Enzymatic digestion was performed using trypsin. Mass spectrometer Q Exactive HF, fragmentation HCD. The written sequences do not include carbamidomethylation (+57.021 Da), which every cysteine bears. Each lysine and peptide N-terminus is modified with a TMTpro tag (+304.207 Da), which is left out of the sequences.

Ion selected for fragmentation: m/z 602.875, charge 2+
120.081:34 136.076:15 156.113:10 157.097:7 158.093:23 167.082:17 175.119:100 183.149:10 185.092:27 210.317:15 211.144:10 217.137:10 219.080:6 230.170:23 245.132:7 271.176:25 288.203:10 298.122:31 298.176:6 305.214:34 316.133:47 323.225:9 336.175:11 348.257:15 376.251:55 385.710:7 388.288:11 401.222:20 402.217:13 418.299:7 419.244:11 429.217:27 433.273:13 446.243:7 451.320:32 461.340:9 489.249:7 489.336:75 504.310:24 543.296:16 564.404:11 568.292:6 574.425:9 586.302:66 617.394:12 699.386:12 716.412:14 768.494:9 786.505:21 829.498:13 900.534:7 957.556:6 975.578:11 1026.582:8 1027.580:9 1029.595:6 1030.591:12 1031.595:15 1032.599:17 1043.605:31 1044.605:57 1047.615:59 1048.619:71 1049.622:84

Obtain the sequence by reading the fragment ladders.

The precursor has m/z 602.875 and charge 2+, which gives a neutral mass of 1203.735 Da.

y ions: C-terminus first, starting mass water plus a proton (19.018):
y1 175.119: +156.101 = R
y2 288.203: +113.084 = L/I
y3 419.244: +131.041 = M
y ion 716.412: +297.168 = a gap of unknown composition
y ion 829.498: +113.086 = L/I
From the last y ion to the intact peptide (MH+): 375.24 = A with the terminal +304.21

In the b series, reading runs from the N-terminus and begins at a proton (1.007):
b1 376.251: +375.244 = A with the terminal +304.21
b2 489.336: +113.085 = L/I
b ion 786.505: +297.169 = a gap of unknown composition
MH+ less water exceeds the last b ion by 400.23, corresponding to a gap of unknown composition

Sequence with mass gaps: AL<297.169>MLR. L is written for L/I.

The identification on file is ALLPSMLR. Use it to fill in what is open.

LPS accounts for the 297.169 gap (calc. 297.169).
Peptide mass: 1203.733 Da (calculated).

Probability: 95%
Annotated peaks: 158.093 [y1-NH3], 175.119 [y1], 271.176 [y2-NH3], 288.203 [y2], 298.122 [internal-PSM-H2O], 298.176 [internal-LPS], 305.214 [tag ion], 316.133 [internal-PSM], 348.257 [a1], 376.251 [b1], 402.217 [y3-NH3], 419.244 [y3], 429.217 [internal-LPSM], 461.340 [a2], 489.249 [y4-NH3], 489.336 [b2], 574.425 [a3], 586.302 [y5-NH3], 699.386 [y6-NH3], 716.412 [y6], 768.494 [b5-H2O], 786.505 [b5], 829.498 [y7]